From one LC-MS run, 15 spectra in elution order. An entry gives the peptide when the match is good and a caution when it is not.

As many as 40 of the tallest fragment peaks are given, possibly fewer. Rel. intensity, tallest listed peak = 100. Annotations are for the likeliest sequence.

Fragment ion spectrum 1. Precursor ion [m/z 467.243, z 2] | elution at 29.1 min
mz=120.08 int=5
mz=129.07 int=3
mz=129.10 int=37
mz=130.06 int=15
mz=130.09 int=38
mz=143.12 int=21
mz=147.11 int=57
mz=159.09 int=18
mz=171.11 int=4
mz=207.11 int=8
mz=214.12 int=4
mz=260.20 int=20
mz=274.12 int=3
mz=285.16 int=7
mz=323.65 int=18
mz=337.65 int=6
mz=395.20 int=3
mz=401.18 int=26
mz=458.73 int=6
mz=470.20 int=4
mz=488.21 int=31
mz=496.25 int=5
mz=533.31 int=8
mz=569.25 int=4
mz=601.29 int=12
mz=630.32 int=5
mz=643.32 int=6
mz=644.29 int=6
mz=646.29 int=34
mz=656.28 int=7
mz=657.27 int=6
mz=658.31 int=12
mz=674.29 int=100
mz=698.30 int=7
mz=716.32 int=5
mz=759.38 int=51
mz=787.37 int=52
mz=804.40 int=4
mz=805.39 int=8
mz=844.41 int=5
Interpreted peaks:
b5 674.29
y1 147.11
b6 787.37
a6 759.38
y1-NH3 130.09
y1-H2O 129.10
a5 646.29
b4 488.21
b3 401.18
y2 260.20
imm. W 159.09
y4 533.31
b5-H2O 656.28
b5-NH3 657.27
b5(2+) 337.65
parent-NH3(2+) 458.73
y5-H2O 630.32
b4-H2O 470.20
internal SW 274.12
Assignment: REDSWLK - very likely, 95%
Calculated mass: 932.4716 Da | Backbone bonds with an ion: 4 of 6 | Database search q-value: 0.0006 | From protein: Protein NipSnap homolog 2 (NIPSNAP2, O75323)

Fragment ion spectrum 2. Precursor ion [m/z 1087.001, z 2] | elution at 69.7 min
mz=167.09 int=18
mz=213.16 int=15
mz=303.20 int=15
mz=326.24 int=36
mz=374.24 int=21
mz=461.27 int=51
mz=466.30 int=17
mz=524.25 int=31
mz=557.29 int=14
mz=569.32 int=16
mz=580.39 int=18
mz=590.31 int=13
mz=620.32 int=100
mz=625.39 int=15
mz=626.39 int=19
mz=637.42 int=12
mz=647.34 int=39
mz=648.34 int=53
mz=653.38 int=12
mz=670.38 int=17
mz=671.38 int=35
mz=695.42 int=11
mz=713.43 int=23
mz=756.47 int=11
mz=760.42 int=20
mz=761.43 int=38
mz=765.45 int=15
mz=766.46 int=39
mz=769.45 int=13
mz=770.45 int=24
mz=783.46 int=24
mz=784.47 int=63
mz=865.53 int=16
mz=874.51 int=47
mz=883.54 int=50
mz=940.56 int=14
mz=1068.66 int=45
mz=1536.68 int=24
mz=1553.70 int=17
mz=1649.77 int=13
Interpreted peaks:
y5 620.32
b4 524.25
y13 1536.68
b13 1553.70
y14 1649.77
Assignment: SELH[Carbamidomethyl]IENLNMEADPGQYR - long shot, 35%; alternatively SE[Carbamidomethyl]LHIENLNMEADPGQYR - long shot, 5%
Localization is not certain.

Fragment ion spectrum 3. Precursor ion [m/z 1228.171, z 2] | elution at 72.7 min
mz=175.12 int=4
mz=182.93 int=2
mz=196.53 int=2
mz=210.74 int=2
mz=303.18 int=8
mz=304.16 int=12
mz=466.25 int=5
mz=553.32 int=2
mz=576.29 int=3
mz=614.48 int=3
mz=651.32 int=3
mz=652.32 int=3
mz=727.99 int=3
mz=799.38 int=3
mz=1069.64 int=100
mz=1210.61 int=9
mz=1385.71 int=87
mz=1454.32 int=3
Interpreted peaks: no ion series assigned
Assignment: not identified

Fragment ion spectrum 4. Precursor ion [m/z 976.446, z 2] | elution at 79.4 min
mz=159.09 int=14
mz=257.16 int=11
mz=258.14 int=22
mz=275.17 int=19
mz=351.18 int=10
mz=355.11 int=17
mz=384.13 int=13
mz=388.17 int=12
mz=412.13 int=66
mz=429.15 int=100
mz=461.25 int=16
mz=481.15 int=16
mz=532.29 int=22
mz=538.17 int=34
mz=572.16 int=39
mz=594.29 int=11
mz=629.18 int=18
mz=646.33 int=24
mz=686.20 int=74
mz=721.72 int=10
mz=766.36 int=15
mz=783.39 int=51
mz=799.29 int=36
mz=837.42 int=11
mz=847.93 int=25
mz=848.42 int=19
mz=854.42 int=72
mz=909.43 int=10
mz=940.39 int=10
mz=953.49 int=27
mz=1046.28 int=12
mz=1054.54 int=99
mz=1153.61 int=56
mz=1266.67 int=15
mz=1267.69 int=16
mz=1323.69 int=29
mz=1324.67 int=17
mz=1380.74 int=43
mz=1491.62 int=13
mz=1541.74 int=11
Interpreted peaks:
internal PGC[Carbamidomethyl]GG 429.15
y9 1054.54
b8 686.20
y7 854.42
b5 412.13
y10 1153.61
y6 783.39
y13 1380.74
b6 572.16
b9 799.29
y12 1323.69
y8 953.49
y16(2+) 847.93
y5 646.33
y2-NH3 258.14
y4 532.29
y2 275.17
b7 629.18
b4 355.11
y3 461.25
y11 1266.67
y6-NH3 766.36
imm. W 159.09
b16 1491.62
a5 384.13
y2-H2O 257.16
Assignment: C[Pyro-carbamidomethyl]GGPGC[Carbamidomethyl]GGLVTVAHNAWQK - likely, 70%

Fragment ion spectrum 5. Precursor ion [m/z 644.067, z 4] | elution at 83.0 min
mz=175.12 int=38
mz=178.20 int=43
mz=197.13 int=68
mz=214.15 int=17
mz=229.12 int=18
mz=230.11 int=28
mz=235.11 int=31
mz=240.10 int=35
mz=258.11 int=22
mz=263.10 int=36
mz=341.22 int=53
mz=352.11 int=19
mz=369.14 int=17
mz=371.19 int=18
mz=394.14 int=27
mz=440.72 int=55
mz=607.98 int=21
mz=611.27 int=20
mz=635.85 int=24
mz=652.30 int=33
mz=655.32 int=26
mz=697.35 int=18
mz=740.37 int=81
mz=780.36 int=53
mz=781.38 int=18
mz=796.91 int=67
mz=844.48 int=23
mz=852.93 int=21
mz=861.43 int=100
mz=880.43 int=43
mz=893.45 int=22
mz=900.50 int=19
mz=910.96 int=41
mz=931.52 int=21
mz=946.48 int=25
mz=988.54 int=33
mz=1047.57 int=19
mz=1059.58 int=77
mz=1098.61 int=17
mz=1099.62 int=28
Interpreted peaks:
y14(2+) 861.43
y12(2+) 740.37
a2 197.13
y13(2+) 796.91
y7(2+) 440.72
y7 880.43
y15(2+) 910.96
y1 175.12
internal EQ-H2O 240.10
internal EQ-CO 230.11
y5 655.32
y16(2+) 946.48
internal EQ 258.11
b5 611.27
internal IEQ 371.19
internal VE 229.12
Assignment: [Glu->pyro-Glu]-EIEQEAAVELSQLRDPQHDLDR - long shot, 25%

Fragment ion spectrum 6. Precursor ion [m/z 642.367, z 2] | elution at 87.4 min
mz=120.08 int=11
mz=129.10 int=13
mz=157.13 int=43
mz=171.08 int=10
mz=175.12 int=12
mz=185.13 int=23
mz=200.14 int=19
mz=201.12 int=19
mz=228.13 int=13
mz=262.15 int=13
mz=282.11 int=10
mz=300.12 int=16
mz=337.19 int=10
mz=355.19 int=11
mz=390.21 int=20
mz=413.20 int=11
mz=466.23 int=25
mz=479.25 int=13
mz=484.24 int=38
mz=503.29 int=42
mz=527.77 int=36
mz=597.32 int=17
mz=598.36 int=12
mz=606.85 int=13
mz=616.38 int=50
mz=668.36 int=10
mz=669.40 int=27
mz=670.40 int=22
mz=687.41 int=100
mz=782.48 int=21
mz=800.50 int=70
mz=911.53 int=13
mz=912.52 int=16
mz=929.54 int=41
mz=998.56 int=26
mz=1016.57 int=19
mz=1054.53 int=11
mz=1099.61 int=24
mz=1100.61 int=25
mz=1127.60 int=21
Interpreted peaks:
y6 687.41
y7 800.50
y5 616.38
a2 157.13
y4 503.29
y8 929.54
b5 484.24
y6-H2O 669.40
y9-H2O 998.56
y10 13C 1100.61
b5-H2O 466.23
y10 1099.61
b2 185.13
y6-NH3 670.40
y7-H2O 782.48
y3 390.21
y9 1016.57
b6 597.32
internal T[Dehydrated]SE 300.12
y8-NH3 912.52
y2 262.15
y11(2+) 606.85
y8-H2O 911.53
y1 175.12
y5-H2O 598.36
b4 355.19
internal LT[Dehydrated]SE 413.20
internal T[Dehydrated]S 171.08
internal T[Dehydrated]SE-H2O 282.11
b4-H2O 337.19
b7 668.36
Assignment: ALT[Dehydrated]SEIALLQSR - likely, 65%; alternatively ALTS[Dehydrated]EIALLQSR - long shot, 25%
Localization is not certain.
From protein: Dolichyl-diphosphooligosaccharide--protein glycosyltransferase subunit 1 (RPN1, P04843)

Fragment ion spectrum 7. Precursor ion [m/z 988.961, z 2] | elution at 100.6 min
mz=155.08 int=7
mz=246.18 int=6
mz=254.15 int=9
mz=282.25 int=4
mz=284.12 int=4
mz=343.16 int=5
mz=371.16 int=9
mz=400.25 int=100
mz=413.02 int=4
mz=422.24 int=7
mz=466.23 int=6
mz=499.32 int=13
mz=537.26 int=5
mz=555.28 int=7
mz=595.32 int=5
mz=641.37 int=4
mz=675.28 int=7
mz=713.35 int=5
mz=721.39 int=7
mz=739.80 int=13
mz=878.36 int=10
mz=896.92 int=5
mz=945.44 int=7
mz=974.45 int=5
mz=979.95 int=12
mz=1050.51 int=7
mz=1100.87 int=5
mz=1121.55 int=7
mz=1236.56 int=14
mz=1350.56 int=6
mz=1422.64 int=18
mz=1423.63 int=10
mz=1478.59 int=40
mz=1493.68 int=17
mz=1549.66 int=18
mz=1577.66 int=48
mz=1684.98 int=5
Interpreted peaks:
y4 400.25
b15 1577.66
b14 1478.59
y13 1422.64
y14 1493.68
y12 1236.56
y5 499.32
parent-H2O(2+) 979.95
internal VPG 254.15
b4 371.16
internal PG 155.08
y11 1121.55
y18(2+) 945.44
b6 555.28
y7 721.39
y10 1050.51
y2 246.18
b5-H2O 466.23
y17(2+) 896.92
b6-H2O 537.26
internal PGE 284.12
Assignment: SPGELAWDAAEEAEVPGVK, carrying a sodium ion in place of a proton (+21.982 Da) at an undetermined site - very likely, 90%
From protein: Chloride intracellular channel protein 6 (CLIC6, Q96NY7)

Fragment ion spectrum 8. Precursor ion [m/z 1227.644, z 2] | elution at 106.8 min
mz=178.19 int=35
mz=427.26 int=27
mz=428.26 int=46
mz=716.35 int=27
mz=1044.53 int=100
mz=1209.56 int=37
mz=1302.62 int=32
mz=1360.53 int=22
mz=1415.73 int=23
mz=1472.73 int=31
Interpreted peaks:
y9 1044.53
y11 1302.62
y13 1472.73
b4 427.26
y12 1415.73
Assignment: LLEALLQEAGLEEPPVQHSSHR isolated at M+1 - toss-up, 60%

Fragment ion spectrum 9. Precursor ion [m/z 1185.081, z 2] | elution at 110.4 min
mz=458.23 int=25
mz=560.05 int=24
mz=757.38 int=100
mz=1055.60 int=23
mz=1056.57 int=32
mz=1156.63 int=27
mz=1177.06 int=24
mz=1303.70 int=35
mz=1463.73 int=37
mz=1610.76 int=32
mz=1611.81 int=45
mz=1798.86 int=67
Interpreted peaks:
y6 757.38
y15 1798.86
y12 1463.73
y11 1303.70
y10 1156.63
b4 458.23
y9 1055.60
Assignment: ITDQIGMFC[Carbamidomethyl]FTGLKPEQVER - very likely, 90%
Calculated mass: 2368.1555 Da | Backbone bonds with an ion: 7 of 19 | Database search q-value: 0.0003 | From protein: Aspartate aminotransferase, mitochondrial (GOT2, P00505)

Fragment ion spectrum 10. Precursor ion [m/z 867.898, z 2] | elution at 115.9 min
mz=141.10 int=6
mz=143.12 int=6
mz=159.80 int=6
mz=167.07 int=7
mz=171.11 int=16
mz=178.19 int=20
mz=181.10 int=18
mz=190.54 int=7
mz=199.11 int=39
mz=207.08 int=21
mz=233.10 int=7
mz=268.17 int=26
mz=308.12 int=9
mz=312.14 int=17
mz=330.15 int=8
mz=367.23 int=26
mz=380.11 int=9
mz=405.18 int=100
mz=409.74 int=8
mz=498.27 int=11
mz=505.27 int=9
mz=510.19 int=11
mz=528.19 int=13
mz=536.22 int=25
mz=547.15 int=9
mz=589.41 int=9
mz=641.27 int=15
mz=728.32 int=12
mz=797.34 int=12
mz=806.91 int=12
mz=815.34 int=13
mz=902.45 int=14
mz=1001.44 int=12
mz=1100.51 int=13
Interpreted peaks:
y4 405.18
internal PT 199.11
internal PAVV 367.23
internal PAV 268.17
y5 536.22
y2 207.08
internal PT-H2O 181.10
internal MPT-H2O 312.14
internal AV 171.11
b6-H2O 641.27
y9 902.45
b8-H2O 815.34
b5-H2O 528.19
b11 1100.51
b10 1001.44
b7-H2O 728.32
y3 308.12
internal MPT 330.15
internal TM 233.10
internal AV-CO 143.12
Assignment: EEDATLSSPAVVMPTMG - very likely, 90%
Calculated mass: 1733.7852 Da | Backbone bonds with an ion: 7 of 16 | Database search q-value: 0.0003 | From protein: Methylmalonate-semialdehyde/malonate-semialdehyde dehydrogenase [acylating], mitochondrial (ALDH6A1, Q02252)

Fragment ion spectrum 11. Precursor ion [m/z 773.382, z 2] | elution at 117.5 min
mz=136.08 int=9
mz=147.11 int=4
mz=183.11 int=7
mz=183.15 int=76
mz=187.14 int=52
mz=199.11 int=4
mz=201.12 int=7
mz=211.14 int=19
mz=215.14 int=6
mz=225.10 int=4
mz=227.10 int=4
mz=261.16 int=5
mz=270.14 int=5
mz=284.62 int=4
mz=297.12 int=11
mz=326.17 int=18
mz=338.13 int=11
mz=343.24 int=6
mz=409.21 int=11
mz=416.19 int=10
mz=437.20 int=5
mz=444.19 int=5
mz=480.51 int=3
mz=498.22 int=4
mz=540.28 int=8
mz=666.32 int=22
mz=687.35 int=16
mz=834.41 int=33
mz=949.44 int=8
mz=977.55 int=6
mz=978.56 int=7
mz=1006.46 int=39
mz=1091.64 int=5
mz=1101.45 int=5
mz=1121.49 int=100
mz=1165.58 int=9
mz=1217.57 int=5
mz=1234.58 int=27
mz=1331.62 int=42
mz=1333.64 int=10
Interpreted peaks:
y9 1121.49
internal IP-CO 183.15
a2 187.14
y11 1331.62
y8 1006.46
y6 834.41
y10 1234.58
y11(2+) 666.32
internal IP 211.14
internal PID 326.17
y5 687.35
imm. Y 136.08
y7 949.44
y4 540.28
b2 215.14
Assignment: TIPIDGDFFSYTR[Methyl] - very likely, 85%
Calculated mass: 1544.7511 Da | Backbone bonds with an ion: 8 of 12 | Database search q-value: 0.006 | From protein: Aldehyde dehydrogenase, mitochondrial (ALDH2, P05091)

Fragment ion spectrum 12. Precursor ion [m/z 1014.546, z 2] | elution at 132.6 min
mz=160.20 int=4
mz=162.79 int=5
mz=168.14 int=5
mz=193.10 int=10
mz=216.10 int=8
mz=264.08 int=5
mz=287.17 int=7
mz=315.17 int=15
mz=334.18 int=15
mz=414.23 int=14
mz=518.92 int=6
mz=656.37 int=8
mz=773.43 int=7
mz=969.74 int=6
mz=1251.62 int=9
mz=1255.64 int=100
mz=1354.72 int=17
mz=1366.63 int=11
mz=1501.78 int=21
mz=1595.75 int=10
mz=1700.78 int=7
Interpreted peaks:
y10 1255.64
y12 1501.78
y11 1354.72
b3 315.17
b4 414.23
b2 216.10
b6-H2O 656.37
y6 773.43
a3 287.17
Assignment: NTVVLFVPQQEAWVVE[Methyl]R - long shot, 25%; alternatively NTVVLFVPQQEAWVVER[Methyl] - long shot, 10%
Localization is not certain.

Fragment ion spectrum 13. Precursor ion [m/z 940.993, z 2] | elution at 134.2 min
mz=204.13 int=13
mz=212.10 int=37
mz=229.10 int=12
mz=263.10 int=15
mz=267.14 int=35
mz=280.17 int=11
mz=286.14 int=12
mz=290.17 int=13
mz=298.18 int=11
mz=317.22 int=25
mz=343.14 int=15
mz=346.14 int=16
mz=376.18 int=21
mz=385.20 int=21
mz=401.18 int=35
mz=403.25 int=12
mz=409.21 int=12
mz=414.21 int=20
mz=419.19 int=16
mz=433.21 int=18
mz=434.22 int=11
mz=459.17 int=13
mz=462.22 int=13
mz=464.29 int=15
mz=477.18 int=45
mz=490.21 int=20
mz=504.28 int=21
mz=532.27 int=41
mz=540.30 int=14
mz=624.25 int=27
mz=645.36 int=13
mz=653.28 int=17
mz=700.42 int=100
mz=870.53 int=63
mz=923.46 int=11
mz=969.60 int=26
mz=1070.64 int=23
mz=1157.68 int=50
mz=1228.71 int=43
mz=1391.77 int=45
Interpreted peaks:
y6 700.42
y8 870.53
y11 1157.68
y13 1391.77
y12 1228.71
b3 212.10
y9 969.60
y10 1070.64
b5 490.21
b6 653.28
b4 343.14
y2 290.17
a5 462.22
internal PM 229.10
y3 403.25
internal PTV 298.18
internal PTV-H2O 280.17
Assignment: GGPMFYASTVGLPTVLE[Methyl]K - very likely, 85%
Calculated mass: 1879.9754 Da | Backbone bonds with an ion: 11 of 17 | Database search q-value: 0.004 | From protein: Peroxisomal bifunctional enzyme (EHHADH, Q08426)

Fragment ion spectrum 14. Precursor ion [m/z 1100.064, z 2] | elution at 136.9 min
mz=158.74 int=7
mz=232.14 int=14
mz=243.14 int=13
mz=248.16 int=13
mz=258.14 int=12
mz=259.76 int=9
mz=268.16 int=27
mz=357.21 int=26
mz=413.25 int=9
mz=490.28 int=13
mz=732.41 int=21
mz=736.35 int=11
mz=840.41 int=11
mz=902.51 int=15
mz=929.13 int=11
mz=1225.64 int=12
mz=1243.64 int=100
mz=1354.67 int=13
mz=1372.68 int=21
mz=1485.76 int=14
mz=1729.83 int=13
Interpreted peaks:
y11 1243.64
b3-H2O 268.16
b4 357.21
y12 1372.68
y6 732.41
y8 902.51
y13 1485.76
y4 490.28
y12-H2O 1354.67
y2 248.16
internal IE 243.14
y15 1729.83
internal SVA 258.14
y11-H2O 1225.64
Assignment: VSVAIEDLEPEN[Deamidated]GILELETK - very likely, 90%
Calculated mass: 2198.1206 Da | Backbone bonds with an ion: 9 of 19 | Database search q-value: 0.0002 | From protein: A-kinase anchor protein 12 (AKAP12, Q02952)

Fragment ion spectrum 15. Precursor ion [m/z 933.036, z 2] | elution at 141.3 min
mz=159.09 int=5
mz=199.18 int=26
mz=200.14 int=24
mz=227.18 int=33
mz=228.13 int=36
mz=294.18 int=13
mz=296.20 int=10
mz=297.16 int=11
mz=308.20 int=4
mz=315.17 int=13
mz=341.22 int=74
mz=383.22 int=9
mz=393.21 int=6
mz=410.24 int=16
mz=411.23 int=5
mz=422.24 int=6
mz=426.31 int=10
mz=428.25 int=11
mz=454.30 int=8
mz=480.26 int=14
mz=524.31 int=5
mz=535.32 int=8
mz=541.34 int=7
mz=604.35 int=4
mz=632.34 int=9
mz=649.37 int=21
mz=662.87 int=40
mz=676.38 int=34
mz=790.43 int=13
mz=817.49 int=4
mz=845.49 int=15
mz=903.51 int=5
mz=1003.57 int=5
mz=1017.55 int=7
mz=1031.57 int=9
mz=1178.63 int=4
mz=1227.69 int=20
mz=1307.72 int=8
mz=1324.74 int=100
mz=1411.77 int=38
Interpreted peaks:
y11 1324.74
b3 341.22
y11(2+) 662.87
y12 1411.77
internal LN 228.13
y5 676.38
b2 227.18
a2 199.18
internal LN-CO 200.14
internal PPLNLN 649.37
y10 1227.69
y3 480.26
internal NIS 315.17
y2 294.18
y6 790.43
internal NIS-H2O 297.16
internal LNIS 428.25
a4 426.31
internal PPLNL 535.32
y11-NH3 1307.72
b4 454.30
y8 1017.55
b5 541.34
internal PPLN 422.24
imm. W 159.09
y7 903.51
b5-NH3 524.31
internal PPL 308.20
Assignment: ILNISPPLNLNPVWFK - near certain, 99%
Calculated mass: 1864.0611 Da | Backbone bonds with an ion: 11 of 15 | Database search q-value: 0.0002 | From protein: Hydroxysteroid dehydrogenase-like protein 2 (HSDL2, Q6YN16)

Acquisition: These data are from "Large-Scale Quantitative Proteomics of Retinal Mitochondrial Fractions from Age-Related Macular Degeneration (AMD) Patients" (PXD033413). The sample derives from Homo sapiens. Experimental condition: material: retinal pigment epithelium, organelle-enriched fraction; clinical group: early AMD (Minnesota Grading System stage 2). enzyme=trypsin. The mass spectrometer was Orbitrap Fusion Lumos.